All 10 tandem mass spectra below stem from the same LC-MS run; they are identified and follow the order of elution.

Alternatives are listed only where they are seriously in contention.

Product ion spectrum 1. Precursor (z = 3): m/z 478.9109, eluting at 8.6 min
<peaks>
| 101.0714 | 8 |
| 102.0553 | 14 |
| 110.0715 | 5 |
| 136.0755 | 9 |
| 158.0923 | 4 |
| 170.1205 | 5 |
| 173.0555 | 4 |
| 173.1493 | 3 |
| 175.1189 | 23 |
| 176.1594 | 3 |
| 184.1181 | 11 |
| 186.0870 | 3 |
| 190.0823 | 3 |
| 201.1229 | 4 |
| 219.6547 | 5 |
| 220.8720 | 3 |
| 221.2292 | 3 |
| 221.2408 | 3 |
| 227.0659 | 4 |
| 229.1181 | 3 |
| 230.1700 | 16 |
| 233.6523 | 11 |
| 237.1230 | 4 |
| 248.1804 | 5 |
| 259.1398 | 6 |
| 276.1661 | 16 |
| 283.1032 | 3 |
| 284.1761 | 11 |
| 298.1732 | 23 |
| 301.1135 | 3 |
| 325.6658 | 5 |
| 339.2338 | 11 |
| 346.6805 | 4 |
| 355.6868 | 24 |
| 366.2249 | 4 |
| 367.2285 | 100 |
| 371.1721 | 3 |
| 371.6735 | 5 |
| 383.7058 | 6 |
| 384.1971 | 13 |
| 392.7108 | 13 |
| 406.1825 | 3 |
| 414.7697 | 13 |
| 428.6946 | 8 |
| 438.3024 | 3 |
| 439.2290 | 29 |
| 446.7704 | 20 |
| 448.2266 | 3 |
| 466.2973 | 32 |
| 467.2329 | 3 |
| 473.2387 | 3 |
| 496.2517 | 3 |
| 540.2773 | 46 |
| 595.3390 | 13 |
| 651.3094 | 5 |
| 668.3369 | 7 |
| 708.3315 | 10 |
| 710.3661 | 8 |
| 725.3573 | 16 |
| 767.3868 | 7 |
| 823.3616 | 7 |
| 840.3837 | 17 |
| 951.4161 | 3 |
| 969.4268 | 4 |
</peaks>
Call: [TMT6plex]-HVEN[Deamidated]GQTYTR, confident
Matched intensity: 80%; Precursor neutral mass: 1433.711 Da
Interpreted peaks: 101.0714 (immonium Q); 102.0553 (immonium E); 110.0715 (immonium H); 136.0755 (immonium Y); 158.0923 (y1-NH3); 173.0555 (internal-N[Deamidated]G); 175.1189 (y1); 184.1181 (b1++); 186.0870 (internal-GQ); 201.1229 (internal-VE-CO); 229.1181 (internal-VE); 230.1700 (cleaved tag); 233.6523 (b2++); 259.1398 (y2-NH3); 276.1661 (y2); 298.1732 (b3++); 301.1135 (internal-N[Deamidated]GQ); 325.6658 (y5-H2O++); 339.2338 (a1); 346.6805 (b4-H2O++); 355.6868 (b4++); 367.2285 (b1); 384.1971 (b5++); 438.3024 (a2); 439.2290 (y3); 448.2266 (b6++); 466.2973 (b2); 473.2387 (precursor-NH3+++); 540.2773 (y4); 595.3390 (b3); 651.3094 (y5-NH3); 668.3369 (y5); 708.3315 (y6-NH3); 710.3661 (b4); 725.3573 (y6); 767.3868 (b5); 823.3616 (y7-NH3); 840.3837 (y7); 951.4161 (y8-H2O); 969.4268 (y8)

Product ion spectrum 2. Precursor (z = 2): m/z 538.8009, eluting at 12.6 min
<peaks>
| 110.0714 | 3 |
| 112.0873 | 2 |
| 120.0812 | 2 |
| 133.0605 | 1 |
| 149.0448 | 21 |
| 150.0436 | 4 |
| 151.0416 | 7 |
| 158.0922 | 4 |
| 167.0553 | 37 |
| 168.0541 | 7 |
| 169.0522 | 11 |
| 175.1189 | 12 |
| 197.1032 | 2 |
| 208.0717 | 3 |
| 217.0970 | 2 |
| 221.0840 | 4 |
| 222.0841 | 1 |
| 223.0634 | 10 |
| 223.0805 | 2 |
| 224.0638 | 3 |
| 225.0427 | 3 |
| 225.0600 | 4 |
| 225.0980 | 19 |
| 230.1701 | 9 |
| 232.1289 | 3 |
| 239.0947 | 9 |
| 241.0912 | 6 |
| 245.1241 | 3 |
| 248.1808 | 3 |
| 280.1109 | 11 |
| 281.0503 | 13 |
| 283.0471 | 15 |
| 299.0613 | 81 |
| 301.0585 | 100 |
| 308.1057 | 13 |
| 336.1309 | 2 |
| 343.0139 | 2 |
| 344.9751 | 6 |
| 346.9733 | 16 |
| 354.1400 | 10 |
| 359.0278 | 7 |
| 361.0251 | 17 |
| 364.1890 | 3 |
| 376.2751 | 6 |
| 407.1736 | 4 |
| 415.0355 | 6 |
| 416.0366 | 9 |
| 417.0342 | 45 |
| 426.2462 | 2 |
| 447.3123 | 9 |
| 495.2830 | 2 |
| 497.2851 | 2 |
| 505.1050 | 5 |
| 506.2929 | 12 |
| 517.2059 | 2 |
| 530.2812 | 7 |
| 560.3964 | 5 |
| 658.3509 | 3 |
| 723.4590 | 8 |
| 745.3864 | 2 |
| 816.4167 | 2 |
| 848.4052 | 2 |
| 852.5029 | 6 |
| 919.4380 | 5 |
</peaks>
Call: SHEYLAK[TMT6plex], fairly confident
Matched intensity: 14%; Precursor neutral mass: 1075.587 Da
Interpreted peaks: 110.0714 (immonium H); 197.1032 (a2); 225.0980 (b2); 230.1701 (cleaved tag); 336.1309 (b3-H2O); 354.1400 (b3); 376.2751 (y1); 447.3123 (y2); 495.2830 (y6++); 517.2059 (b4); 530.2812 (precursor-NH3++); 560.3964 (y3); 723.4590 (y4); 852.5029 (y5)

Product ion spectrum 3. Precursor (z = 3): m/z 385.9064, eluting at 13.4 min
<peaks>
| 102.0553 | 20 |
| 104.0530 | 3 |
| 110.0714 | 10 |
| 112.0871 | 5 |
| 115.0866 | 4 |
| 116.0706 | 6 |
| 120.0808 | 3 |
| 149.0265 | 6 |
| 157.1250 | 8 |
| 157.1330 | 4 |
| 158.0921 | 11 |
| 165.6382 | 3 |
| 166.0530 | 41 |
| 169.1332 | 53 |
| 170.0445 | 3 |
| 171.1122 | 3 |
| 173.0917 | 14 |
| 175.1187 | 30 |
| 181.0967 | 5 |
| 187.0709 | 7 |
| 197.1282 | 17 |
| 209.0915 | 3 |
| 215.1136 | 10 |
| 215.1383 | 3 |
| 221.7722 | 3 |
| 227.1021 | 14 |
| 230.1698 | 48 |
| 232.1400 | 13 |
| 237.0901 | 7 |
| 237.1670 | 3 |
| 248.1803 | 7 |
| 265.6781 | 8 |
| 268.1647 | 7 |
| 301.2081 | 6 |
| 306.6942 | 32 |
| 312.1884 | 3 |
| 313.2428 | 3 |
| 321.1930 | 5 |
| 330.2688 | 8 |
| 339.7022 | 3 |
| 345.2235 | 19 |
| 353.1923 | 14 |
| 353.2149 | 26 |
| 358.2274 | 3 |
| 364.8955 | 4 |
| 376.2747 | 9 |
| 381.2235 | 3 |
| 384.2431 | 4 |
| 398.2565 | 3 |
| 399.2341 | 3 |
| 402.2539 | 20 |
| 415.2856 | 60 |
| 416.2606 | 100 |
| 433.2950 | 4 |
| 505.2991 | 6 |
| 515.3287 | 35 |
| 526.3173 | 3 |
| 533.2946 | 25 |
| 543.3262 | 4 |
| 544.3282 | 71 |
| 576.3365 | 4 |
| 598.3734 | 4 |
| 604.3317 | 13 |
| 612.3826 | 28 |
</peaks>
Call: K[TMT6plex]GEPVAIGR, confident
Matched intensity: 68%; Precursor neutral mass: 1154.697 Da
Interpreted peaks: 102.0553 (immonium E); 112.0871 (immonium R-NH3); 158.0921 (y1-NH3); 169.1332 (internal-PV-CO); 171.1122 (internal-VA); 175.1187 (y1); 187.0709 (internal-GE); 197.1282 (internal-PV); 209.0915 (internal-EP-H2O); 215.1136 (y2-NH3); 227.1021 (internal-EP); 230.1698 (cleaved tag); 232.1400 (y2); 268.1647 (internal-PVA); 306.6942 (y6++); 312.1884 (b4-H2O++); 321.1930 (b4++); 330.2688 (a1); 345.2235 (y3); 398.2565 (b2-NH3); 399.2341 (y4-NH3); 415.2856 (b2); 416.2606 (y4); 515.3287 (y5); 526.3173 (b3-H2O); 544.3282 (b3); 612.3826 (y6)

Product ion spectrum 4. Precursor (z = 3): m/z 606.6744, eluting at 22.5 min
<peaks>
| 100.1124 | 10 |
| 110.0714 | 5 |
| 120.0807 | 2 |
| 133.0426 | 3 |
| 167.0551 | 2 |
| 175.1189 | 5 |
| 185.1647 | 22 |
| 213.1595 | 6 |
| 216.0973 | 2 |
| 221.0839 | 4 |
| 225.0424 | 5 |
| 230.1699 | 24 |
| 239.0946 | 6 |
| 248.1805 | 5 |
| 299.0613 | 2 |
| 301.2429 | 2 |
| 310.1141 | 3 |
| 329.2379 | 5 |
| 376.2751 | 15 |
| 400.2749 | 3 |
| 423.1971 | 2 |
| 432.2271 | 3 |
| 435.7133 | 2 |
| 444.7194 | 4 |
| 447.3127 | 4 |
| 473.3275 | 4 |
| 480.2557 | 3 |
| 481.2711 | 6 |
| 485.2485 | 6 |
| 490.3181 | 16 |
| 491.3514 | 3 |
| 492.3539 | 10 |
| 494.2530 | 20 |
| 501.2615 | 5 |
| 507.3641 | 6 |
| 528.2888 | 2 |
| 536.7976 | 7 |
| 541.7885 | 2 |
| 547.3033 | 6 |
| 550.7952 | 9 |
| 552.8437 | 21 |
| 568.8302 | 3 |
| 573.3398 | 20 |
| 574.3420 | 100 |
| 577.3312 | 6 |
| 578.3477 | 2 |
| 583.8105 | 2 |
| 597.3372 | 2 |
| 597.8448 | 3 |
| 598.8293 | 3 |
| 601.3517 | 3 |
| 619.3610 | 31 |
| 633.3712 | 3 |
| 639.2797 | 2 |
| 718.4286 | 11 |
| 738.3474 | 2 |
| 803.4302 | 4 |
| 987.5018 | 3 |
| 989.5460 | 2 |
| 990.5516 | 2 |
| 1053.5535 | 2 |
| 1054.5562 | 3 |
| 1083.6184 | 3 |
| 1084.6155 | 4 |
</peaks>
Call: VLGDHLHTNLVENK[TMT6plex], fairly confident
Matched intensity: 37%; Precursor neutral mass: 1817.001 Da
Interpreted peaks: 110.0714 (immonium H); 185.1647 (a2); 213.1595 (b2); 230.1699 (cleaved tag); 310.1141 (internal-GDH); 376.2751 (y1); 423.1971 (internal-LGDH); 485.2485 (b9-H2O++); 490.3181 (y2); 494.2530 (b9++); 541.7885 (b10-H2O++); 550.7952 (b10++); 601.3517 (y3-H2O); 619.3610 (y3); 718.4286 (y4); 803.4302 (y12++); 987.5018 (b9)

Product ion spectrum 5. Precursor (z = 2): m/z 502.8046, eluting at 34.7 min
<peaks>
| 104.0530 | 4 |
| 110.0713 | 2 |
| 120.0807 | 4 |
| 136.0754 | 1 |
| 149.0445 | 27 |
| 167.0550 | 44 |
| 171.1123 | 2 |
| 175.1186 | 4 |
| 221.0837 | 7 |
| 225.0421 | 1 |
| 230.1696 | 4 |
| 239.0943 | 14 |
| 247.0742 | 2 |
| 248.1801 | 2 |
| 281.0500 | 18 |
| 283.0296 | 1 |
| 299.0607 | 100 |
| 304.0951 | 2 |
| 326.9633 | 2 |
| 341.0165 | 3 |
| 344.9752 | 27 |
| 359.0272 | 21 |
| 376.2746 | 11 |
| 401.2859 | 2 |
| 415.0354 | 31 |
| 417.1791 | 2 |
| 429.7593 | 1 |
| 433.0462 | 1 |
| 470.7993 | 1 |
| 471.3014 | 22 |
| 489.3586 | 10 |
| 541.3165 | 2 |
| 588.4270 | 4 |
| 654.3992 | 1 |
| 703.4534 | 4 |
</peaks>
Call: LGMDVIK[TMT6plex], fairly confident
Matched intensity: 10%; Precursor neutral mass: 1003.595 Da
Interpreted peaks: 104.0530 (immonium M); 171.1123 (b2); 230.1696 (cleaved tag); 376.2746 (y1); 417.1791 (b4); 489.3586 (y2); 588.4270 (y3); 703.4534 (y4)

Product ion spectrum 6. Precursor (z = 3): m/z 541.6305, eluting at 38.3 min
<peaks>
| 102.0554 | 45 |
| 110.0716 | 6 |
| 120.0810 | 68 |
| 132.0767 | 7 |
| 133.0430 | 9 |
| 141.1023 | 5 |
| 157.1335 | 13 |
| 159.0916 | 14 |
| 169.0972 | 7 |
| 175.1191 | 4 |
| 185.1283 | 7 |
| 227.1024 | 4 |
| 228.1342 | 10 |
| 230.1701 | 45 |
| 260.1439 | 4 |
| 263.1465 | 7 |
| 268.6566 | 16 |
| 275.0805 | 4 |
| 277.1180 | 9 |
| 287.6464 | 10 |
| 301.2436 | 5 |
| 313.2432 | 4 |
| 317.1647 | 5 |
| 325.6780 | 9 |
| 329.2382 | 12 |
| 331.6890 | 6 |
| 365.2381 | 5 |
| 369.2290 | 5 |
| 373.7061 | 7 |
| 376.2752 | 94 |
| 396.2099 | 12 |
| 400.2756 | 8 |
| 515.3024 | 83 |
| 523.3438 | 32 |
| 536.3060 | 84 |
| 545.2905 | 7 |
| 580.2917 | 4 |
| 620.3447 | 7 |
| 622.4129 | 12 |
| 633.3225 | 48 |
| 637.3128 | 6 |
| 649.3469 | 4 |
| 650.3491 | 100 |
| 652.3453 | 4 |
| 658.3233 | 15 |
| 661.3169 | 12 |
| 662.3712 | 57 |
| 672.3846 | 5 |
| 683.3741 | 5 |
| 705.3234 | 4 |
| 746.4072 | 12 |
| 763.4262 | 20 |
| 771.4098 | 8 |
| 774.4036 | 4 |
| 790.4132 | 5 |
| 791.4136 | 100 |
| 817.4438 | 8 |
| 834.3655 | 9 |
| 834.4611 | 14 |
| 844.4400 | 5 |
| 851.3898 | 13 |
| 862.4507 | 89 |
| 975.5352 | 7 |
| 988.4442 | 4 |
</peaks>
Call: [TMT6plex]-TPDDLPAFC[Carbamidomethyl]K[TMT6plex] as its M+1 isotope, fairly confident
Matched intensity: 35%; Precursor neutral mass: 1621.870 Da (M+1 peak)
Interpreted peaks: 120.0810 (immonium F); 133.0430 (immonium C(cam)); 230.1701 (cleaved tag); 260.1439 (y2-NH3++); 268.6566 (y2++); 376.2752 (y1); 400.2756 (a2); 515.3024 (a3); 536.3060 (y2); 658.3233 (b4); 683.3741 (y3); 771.4098 (b5)

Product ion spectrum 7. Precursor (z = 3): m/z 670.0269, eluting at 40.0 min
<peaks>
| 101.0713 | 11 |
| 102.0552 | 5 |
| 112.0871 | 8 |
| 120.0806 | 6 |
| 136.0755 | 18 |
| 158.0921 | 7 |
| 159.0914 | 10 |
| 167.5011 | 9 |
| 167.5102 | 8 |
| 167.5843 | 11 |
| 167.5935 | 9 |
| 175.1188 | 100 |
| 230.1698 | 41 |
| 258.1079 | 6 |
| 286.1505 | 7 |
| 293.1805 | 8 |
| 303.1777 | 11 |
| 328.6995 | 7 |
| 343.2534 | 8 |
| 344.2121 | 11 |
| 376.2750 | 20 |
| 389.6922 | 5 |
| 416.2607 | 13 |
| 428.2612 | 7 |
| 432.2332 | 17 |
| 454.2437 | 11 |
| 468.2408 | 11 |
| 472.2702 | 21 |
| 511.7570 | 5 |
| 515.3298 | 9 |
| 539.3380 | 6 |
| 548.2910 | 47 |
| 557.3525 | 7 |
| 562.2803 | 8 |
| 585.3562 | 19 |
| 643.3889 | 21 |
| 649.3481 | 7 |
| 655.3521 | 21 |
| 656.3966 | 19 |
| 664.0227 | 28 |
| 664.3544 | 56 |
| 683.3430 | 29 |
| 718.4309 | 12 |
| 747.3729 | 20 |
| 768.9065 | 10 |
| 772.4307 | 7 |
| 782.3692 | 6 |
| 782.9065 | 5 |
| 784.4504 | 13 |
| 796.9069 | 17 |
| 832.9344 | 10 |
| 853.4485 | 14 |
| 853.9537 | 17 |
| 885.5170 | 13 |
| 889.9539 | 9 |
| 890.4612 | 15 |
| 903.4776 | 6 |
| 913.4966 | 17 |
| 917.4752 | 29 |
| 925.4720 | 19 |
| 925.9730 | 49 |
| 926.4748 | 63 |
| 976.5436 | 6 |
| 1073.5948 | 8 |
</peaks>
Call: [TMT6plex]-NQLAQESTIEQVLQR + a sodium ion in place of a proton (+21.982 Da) (site open), fairly confident
Precursor neutral mass: 2007.059 Da
Interpreted peaks: 101.0713 (immonium Q); 102.0552 (immonium E); 112.0871 (immonium R-NH3); 158.0921 (y1-NH3); 175.1188 (y1); 230.1698 (cleaved tag); 286.1505 (y2-NH3); 303.1777 (y2); 344.2121 (b1); 416.2607 (y3); 472.2702 (b2); 515.3298 (y4); 585.3562 (b3); 643.3889 (y5); 656.3966 (b4); 664.0227 (precursor-H2O+++); 664.3544 (precursor-NH3+++); 768.9065 (y13++); 772.4307 (y6); 784.4504 (b5); 832.9344 (y14++); 885.5170 (y7); 1073.5948 (y9)

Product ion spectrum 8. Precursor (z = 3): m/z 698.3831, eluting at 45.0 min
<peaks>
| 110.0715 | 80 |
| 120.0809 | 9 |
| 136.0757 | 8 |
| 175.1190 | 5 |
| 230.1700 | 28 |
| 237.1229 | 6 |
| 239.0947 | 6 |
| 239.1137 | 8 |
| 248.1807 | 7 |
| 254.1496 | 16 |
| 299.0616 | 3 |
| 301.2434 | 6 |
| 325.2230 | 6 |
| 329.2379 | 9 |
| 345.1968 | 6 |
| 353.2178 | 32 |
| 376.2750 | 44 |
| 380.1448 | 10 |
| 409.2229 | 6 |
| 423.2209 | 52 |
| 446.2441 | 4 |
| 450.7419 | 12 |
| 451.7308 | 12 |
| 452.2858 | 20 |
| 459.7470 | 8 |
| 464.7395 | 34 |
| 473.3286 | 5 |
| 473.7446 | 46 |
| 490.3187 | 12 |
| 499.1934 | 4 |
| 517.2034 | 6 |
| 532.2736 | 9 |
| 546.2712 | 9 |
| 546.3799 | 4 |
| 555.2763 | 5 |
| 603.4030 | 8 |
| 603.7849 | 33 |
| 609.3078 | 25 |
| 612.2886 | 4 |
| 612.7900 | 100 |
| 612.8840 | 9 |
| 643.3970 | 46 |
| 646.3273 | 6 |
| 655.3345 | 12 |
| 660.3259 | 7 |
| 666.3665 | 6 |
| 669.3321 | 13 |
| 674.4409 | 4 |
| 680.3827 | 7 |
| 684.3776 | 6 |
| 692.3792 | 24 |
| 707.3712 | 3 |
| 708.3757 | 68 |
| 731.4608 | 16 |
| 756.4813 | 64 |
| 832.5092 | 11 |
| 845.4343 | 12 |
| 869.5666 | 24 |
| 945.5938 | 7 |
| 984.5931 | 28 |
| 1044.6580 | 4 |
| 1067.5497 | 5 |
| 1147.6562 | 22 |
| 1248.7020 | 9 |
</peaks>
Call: [TMT6plex]-DTYVHTYDILD[Dehydrated]GIK[TMT6plex], fairly confident
Matched intensity: 74%; Precursor neutral mass: 2092.127 Da
Interpreted peaks: 110.0715 (immonium H); 136.0757 (immonium Y); 230.1700 (cleaved tag); 239.1137 (internal-HT); 345.1968 (b1); 376.2750 (y1); 380.1448 (internal-TYD); 423.2209 (b5++); 446.2441 (b2); 464.7395 (b6-H2O++); 473.7446 (b6++); 517.2034 (internal-HTYD); 546.2712 (b7-H2O++); 546.3799 (y3); 555.2763 (b7++); 603.7849 (b8-H2O++); 609.3078 (b3); 612.7900 (b8++); 643.3970 (y4); 660.3259 (b9-H2O++); 669.3321 (b9++); 680.3827 (a4); 684.3776 (y10-H2O++); 692.3792 (precursor-H2O+++); 708.3757 (b4); 756.4813 (y5); 845.4343 (b5); 869.5666 (y6); 984.5931 (y7); 1147.6562 (y8); 1248.7020 (y9)

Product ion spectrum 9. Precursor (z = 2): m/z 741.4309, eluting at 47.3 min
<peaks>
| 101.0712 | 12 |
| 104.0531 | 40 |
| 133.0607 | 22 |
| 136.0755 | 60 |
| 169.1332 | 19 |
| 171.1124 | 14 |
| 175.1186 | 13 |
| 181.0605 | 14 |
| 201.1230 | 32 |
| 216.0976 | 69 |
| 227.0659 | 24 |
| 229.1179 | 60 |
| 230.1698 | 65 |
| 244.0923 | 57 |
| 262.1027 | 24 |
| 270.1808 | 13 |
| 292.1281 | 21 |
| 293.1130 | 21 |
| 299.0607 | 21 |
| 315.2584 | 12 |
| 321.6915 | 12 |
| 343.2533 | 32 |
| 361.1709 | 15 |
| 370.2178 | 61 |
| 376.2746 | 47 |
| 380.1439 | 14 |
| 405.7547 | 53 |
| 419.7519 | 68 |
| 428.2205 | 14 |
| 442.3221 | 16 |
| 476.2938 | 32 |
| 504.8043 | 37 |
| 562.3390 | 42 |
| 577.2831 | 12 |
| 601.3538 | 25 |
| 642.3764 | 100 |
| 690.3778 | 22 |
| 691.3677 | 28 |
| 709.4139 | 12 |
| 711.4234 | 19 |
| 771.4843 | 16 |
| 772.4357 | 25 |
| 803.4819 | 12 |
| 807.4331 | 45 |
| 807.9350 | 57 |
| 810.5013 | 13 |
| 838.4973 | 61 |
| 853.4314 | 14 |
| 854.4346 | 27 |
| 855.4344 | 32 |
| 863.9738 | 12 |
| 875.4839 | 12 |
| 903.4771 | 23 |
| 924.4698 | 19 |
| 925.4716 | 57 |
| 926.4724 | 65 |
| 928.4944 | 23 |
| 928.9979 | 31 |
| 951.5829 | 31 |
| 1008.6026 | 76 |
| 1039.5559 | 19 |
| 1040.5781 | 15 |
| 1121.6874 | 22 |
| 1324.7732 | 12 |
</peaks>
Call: [TMT6plex]-QLGNPVIGIVEN, confident
Matched intensity: 26%; Precursor neutral mass: 1480.847 Da
Interpreted peaks: 101.0712 (immonium Q); 133.0607 (y1); 230.1698 (cleaved tag); 244.0923 (y2-H2O); 262.1027 (y2); 270.1808 (internal-VIG); 361.1709 (y3); 642.3764 (b4); 810.5013 (a6); 838.4973 (b6); 951.5829 (b7); 1008.6026 (b8); 1121.6874 (b9)

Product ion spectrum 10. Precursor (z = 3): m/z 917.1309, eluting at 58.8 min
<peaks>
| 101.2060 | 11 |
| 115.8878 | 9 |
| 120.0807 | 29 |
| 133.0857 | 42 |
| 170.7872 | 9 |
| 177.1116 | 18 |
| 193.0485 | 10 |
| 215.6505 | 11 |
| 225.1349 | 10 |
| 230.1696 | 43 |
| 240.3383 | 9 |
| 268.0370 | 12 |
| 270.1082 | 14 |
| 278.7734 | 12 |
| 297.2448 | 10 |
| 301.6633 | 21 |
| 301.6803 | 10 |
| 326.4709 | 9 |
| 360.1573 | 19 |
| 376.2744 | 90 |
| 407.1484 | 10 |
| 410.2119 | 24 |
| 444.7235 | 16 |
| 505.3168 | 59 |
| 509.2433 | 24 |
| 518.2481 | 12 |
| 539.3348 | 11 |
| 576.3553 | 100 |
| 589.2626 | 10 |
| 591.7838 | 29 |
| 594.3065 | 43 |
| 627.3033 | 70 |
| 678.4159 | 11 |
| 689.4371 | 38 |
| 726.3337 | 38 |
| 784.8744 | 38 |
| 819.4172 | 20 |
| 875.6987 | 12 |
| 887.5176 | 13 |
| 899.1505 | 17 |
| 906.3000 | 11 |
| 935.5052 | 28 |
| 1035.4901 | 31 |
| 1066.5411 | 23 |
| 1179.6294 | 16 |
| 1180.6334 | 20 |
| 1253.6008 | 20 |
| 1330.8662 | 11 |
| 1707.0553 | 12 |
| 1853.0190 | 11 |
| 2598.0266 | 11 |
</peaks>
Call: [TMT6plex]-GYGSPQSEFASEVLMDMLAEK[TMT6plex] as its M+2 isotope, confident
Matched intensity: 50%; Precursor neutral mass: 2748.371 Da (M+2 peak)
Interpreted peaks: 120.0807 (immonium F); 230.1696 (cleaved tag); 360.1573 (internal-LMD); 376.2744 (y1); 505.3168 (y2); 576.3553 (y3); 589.2626 (internal-PQSEF); 594.3065 (b4); 689.4371 (y4); 819.4172 (b6); 935.5052 (y6); 1035.4901 (b8); 1066.5411 (y7); 1179.6294 (y8); 1180.6334 (y8 M+1); 1253.6008 (b10)

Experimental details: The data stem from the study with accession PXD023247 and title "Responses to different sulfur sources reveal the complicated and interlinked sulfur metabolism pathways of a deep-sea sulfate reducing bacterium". The sample under study is from Oceanidesulfovibrio marinus. Conditions of this sample: run type: fraction series; strain: CS1; material: cells. Protease for the digest: trypsin. Note that the data were acquired on Q Exactive Plus with HCD fragmentation.